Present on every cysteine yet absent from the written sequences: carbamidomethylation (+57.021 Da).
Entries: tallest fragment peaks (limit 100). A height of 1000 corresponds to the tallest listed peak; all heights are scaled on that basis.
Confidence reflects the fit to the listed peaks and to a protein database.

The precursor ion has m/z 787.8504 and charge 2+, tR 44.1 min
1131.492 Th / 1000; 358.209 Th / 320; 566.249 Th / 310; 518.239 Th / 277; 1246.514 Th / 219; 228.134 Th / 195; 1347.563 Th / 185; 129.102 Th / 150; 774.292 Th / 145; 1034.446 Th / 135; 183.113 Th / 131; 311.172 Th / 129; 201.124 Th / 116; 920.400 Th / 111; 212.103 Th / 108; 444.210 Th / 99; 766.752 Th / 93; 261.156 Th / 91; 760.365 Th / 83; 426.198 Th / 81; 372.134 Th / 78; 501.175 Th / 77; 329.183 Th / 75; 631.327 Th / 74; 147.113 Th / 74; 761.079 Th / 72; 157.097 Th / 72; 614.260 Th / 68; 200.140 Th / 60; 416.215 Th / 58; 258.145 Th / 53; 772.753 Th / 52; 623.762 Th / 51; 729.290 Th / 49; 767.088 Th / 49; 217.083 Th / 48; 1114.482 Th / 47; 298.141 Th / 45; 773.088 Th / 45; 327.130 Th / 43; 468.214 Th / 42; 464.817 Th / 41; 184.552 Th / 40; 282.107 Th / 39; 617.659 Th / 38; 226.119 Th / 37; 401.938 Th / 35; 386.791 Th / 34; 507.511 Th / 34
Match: AGVTDPNCELCPNK (99%)
Elemental formula: C63H103N19O24S2; Precursor mass error: -0.1 ppm; Protein match: PHD finger protein 14 isoform X1 (LOC113500783, A0A7E5WAL0); Species: Trichoplusia ni; Precursor neutral mass: 1573.686 Da; Residues the ladder does not order: A1-V3
Fragment ions: 1131.492 = y9, 358.209 = y3, 566.249 = y9^2, 518.239 = y4, 1246.514 = y10, 228.134 = b3, 1347.563 = y11, 129.102 = y1-H2O, 774.292 = PNCELC internal, 1034.446 = y8, 183.113 = VT-H2O internal, 311.172 = b4-H2O, 201.124 = VT internal, 920.400 = y7, 212.103 = PN internal, 444.210 = b5, 261.156 = y2, 760.365 = y6, 426.198 = b5-H2O, 372.134 = PNC internal, 501.175 = PNCE internal, 329.183 = b4, 631.327 = y5, 147.113 = y1, 157.097 = GV internal, 614.260 = PNCEL internal, 200.140 = a3, 416.215 = a5, 258.145 = GVT internal, 623.762 = y10^2, 217.083 = TD internal, 327.130 = DPN internal

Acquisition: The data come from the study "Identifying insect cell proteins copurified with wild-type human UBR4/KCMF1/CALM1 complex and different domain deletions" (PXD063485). Sample source (organism): Trichoplusia ni. Sample conditions: strain: High Five cells; material: purified recombinant human UBR4/KCMF1/CALM1 complex with copurified insect proteins; extract: HisTrap affinity and size-exclusion purification. Proteins were cut into peptides with trypsin. MS instrument: Orbitrap Exploris 480 | fragmentation: HCD.